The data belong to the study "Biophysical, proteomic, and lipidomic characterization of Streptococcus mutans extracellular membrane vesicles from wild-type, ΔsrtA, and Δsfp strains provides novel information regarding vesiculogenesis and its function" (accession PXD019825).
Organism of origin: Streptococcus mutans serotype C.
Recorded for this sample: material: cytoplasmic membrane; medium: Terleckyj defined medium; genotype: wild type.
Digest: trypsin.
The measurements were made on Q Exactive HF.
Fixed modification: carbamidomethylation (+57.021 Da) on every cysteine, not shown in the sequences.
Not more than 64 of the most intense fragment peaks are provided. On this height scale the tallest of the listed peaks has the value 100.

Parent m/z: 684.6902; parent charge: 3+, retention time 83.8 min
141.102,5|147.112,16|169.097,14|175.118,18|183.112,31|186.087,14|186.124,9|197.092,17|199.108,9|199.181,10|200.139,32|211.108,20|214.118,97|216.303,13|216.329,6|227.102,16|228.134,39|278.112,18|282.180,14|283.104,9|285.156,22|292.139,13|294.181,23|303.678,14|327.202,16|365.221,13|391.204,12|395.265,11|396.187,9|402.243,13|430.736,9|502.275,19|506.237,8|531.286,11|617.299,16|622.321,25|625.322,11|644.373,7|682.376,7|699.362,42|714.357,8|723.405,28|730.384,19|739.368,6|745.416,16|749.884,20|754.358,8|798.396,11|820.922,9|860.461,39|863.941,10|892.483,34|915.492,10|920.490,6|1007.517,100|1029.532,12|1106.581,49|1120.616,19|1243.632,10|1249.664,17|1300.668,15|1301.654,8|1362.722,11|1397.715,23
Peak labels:
mz,ion
147.112,y1
183.112,y3²⁺
200.139,a2
211.108,b2-NH3
228.134,b2
285.156,b3
294.181,y2
365.221,y3
396.187,b4-NH3
430.736,y8²⁺
625.322,y11²⁺
723.405,y7
730.384,y13-NH3²⁺
860.461,y8
1007.517,y9
1120.616,y10
1249.664,y11
1362.722,y12
Top candidate: LNGQYNLELFHGSTIAFK
Estimated confidence: very high
Next best: none close
Theoretical neutral mass: 2051.0476 Da | Mass error: +0.6 ppm | Matched intensity: 38% | Backbone bonds with an ion: 11 of 17 | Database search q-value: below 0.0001 | Source protein: Threonine synthase (IGS65_007990, A0AAX1K1Z2) | Organism: Streptococcus mutans | Order not fixed by the main ion series: L1-N2, Q4-N6, G12-I15
Probable co-eluting peptide: VNIIDTPGHVDFTIEVQR, 3+, precursor 685.03. Ions: y1 175.118, b2 214.118, b3 327.202, y3 402.243, y4 531.286, y5 644.373, y6 745.416, y7 892.483, y9 1106.581, y11 1300.668, y12 1397.715